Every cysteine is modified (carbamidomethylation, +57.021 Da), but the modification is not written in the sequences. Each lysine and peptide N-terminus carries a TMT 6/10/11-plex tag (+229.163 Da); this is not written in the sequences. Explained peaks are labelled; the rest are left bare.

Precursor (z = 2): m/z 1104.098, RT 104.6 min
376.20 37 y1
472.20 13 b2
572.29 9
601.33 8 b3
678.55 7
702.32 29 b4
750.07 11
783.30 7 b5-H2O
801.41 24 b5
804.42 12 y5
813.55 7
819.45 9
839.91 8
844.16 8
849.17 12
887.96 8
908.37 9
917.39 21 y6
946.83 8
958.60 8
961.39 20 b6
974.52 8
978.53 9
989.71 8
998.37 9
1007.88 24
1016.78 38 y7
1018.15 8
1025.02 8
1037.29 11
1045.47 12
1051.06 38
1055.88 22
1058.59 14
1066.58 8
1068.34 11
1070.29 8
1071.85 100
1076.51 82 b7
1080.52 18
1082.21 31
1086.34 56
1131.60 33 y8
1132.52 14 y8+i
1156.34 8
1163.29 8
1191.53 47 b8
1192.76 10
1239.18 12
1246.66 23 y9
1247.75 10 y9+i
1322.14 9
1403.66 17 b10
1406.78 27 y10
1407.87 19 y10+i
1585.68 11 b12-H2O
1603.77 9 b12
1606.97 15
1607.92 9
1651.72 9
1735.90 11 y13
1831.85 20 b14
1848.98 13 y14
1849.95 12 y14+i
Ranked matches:
#1 ELETVCN(+0.98)DVLSLLDK: 0.99
Modifications: deamidation on N7
Formula: C90[13C]8H165N19[15N]2O33S
Calculated mass: 2206.1808 Da
Cleavages seen: 12 of 14
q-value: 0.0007
Source protein: 14-3-3 protein eta (YWHAH, Q04917)
Protein positions: 92-106
Organism: Homo sapiens
Neutral mass: 2206.181 Da

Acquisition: Derived from Homo sapiens. Sample conditions: material: bronchoalveolar lavage fluid supernatant; mixed groups: active TB pretreatment and end of treatment in one TMT set; extract: albumin and IgG depleted, C18 StageTip fractionated peptides; fraction: fraction 4. Protein digestion was performed with trypsin. Peptides were fragmented with CID and the spectra were recorded on Orbitrap Fusion Lumos. Fragment tolerance: 0.5 m/z.